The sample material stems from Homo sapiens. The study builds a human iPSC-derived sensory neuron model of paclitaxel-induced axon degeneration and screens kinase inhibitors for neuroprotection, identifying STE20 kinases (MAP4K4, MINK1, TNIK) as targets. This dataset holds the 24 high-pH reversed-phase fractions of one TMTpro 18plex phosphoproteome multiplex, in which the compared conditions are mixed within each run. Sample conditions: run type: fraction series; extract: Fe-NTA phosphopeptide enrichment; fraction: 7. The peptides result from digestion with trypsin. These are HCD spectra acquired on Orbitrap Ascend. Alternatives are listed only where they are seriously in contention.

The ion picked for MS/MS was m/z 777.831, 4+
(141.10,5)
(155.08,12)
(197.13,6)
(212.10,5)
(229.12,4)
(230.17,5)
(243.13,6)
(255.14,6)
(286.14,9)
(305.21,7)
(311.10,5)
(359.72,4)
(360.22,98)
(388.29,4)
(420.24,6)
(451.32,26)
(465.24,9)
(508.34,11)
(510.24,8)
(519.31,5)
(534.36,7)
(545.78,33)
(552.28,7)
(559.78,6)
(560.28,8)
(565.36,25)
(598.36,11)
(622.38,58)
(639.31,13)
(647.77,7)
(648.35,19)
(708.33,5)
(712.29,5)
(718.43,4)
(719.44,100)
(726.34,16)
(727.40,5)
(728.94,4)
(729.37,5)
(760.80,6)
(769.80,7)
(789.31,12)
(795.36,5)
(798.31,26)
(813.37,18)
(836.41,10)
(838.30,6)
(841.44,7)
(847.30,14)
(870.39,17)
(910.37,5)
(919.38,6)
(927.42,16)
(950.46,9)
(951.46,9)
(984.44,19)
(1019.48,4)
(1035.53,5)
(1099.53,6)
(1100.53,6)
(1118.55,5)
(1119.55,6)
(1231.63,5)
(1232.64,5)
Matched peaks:
451.32: y1 +K(+304.21)
508.34: y2 +G
565.36: y3 +G
622.38: y4 +G
719.44: y5 +P
360.22: y5++
465.24: b1 +(+304.21)-C(+57.02)
552.28: b2 +S
639.31: b3 +S
726.34: b4 +S
813.37: b5 +S
870.39: b6 +G
927.42: b7 +G
984.44: b8 +G
708.33: b4-H2O
795.36: b5-H2O
155.08: int. PG
212.10: int. PGG
229.12: int. LD
243.13: int. LE
286.14: int. DGL
305.21: tag ion
Interpretation: (+304.21)-C(+57.02)SSSSGGGS(+79.97)S(+79.97)GDEDGLELDGAPGGGK(+304.21) [0.99]
Modified residues: a TMTpro tag on the N-terminus, carbamidomethylation on C1, phosphorylation on S9, phosphorylation on S10 and a TMTpro tag on K26
Elemental formula: C105[13C]14H194N30[15N]4O56P2S
Intensity explained: 60%
Cleavages seen: 13 of 25
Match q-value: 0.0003
Protein: Protein RCC2 (RCC2, Q9P258)
Species: Homo sapiens